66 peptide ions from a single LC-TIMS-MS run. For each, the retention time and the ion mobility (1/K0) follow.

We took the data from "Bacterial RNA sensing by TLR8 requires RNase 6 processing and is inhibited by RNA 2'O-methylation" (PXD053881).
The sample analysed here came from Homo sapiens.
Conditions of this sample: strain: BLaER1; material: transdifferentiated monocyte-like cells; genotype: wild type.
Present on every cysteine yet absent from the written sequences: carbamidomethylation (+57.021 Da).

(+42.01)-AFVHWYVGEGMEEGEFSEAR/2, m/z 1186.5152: 79.7 min, 1/K0 1.247
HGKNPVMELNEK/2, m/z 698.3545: 11.0 min, 1/K0 0.949
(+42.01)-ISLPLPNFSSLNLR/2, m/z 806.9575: 91.6 min, 1/K0 1.028
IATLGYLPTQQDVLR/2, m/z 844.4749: 71.7 min, 1/K0 1.072
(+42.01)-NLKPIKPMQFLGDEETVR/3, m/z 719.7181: 67.5 min, 1/K0 0.892
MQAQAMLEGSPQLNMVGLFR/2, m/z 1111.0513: 86.4 min, 1/K0 1.244
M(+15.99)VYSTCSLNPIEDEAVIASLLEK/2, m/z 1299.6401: 91.9 min, 1/K0 1.352
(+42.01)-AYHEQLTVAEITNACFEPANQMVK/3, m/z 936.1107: 76.5 min, 1/K0 1.002
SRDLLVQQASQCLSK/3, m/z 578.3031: 40.0 min, 1/K0 0.787
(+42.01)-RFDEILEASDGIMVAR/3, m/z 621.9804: 82.3 min, 1/K0 0.909
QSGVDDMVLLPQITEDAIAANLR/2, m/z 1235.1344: 92.1 min, 1/K0 1.294
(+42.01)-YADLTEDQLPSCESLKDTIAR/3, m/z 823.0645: 73.8 min, 1/K0 0.941
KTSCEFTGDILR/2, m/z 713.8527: 36.3 min, 1/K0 0.980
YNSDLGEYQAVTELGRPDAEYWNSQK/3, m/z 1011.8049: 72.2 min, 1/K0 1.013
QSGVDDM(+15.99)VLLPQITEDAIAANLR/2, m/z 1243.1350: 87.8 min, 1/K0 1.293
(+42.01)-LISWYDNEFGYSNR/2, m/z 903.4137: 85.5 min, 1/K0 1.098
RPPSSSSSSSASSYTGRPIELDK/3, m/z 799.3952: 23.4 min, 1/K0 0.966
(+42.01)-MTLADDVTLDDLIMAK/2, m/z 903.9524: 91.4 min, 1/K0 1.113
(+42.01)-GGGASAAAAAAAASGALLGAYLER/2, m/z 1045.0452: 79.0 min, 1/K0 1.294
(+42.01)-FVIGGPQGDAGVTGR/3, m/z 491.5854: 44.9 min, 1/K0 0.777
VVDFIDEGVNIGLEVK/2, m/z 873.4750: 84.3 min, 1/K0 1.131
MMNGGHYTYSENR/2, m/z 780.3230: 12.9 min, 1/K0 1.000
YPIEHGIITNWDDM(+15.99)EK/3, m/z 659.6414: 52.7 min, 1/K0 0.847
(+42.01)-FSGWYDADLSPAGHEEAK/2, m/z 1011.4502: 72.0 min, 1/K0 1.171
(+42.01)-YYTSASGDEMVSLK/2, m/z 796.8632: 64.1 min, 1/K0 1.023
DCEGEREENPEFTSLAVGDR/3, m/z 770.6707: 49.2 min, 1/K0 0.877
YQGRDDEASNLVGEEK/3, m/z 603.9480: 20.0 min, 1/K0 0.853
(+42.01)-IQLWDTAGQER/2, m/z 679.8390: 70.2 min, 1/K0 0.945
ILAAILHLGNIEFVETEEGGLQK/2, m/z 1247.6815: 86.0 min, 1/K0 1.377
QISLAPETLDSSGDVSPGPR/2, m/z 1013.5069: 60.9 min, 1/K0 1.147
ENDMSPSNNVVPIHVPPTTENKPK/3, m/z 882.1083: 45.2 min, 1/K0 0.922
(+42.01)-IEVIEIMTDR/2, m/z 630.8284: 87.8 min, 1/K0 0.926
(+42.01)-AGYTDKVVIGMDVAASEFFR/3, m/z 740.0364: 87.3 min, 1/K0 0.887
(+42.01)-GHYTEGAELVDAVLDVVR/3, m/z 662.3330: 92.1 min, 1/K0 0.937
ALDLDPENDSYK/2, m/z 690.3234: 43.4 min, 1/K0 0.959
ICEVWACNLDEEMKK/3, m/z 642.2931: 58.2 min, 1/K0 0.880
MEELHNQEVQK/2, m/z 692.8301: 8.7 min, 1/K0 0.961
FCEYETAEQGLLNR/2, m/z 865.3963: 55.6 min, 1/K0 1.069
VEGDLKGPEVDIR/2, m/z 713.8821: 34.4 min, 1/K0 1.001
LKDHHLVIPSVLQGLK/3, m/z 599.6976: 58.6 min, 1/K0 0.836
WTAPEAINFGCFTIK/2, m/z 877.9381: 84.5 min, 1/K0 1.089
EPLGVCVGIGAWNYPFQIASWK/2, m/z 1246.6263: 91.5 min, 1/K0 1.268
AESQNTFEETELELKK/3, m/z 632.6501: 42.8 min, 1/K0 0.867
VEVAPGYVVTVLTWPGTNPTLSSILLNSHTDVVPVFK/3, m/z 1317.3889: 95.1 min, 1/K0 1.192
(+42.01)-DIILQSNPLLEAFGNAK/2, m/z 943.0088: 93.2 min, 1/K0 1.152
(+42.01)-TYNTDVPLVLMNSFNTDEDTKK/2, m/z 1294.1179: 85.4 min, 1/K0 1.455
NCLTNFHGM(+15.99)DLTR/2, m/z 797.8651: 33.7 min, 1/K0 1.035
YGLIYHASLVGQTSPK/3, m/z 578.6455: 48.3 min, 1/K0 0.859
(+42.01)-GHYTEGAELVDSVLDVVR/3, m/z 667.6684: 88.8 min, 1/K0 0.945
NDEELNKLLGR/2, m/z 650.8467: 46.9 min, 1/K0 0.944
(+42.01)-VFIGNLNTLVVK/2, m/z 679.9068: 92.8 min, 1/K0 0.971
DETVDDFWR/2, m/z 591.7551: 63.1 min, 1/K0 0.856
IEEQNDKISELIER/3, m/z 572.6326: 46.7 min, 1/K0 0.775
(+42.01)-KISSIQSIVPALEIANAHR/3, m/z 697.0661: 77.4 min, 1/K0 0.985
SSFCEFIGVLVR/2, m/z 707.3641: 86.2 min, 1/K0 0.964
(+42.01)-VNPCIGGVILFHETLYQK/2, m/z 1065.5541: 85.5 min, 1/K0 1.312
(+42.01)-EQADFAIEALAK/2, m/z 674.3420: 74.1 min, 1/K0 0.954
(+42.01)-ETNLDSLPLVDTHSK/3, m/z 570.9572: 64.4 min, 1/K0 0.861
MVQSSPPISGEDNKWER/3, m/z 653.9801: 33.2 min, 1/K0 0.869
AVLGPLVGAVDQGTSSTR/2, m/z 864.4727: 65.2 min, 1/K0 1.055
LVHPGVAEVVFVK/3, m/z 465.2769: 52.8 min, 1/K0 0.777
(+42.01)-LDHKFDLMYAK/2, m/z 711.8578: 51.4 min, 1/K0 1.003
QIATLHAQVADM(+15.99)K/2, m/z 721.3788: 30.9 min, 1/K0 0.996
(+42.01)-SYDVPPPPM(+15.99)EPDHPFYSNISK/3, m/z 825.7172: 64.2 min, 1/K0 0.934
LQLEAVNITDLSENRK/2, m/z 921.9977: 64.2 min, 1/K0 1.145
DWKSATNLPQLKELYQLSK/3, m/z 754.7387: 76.4 min, 1/K0 0.931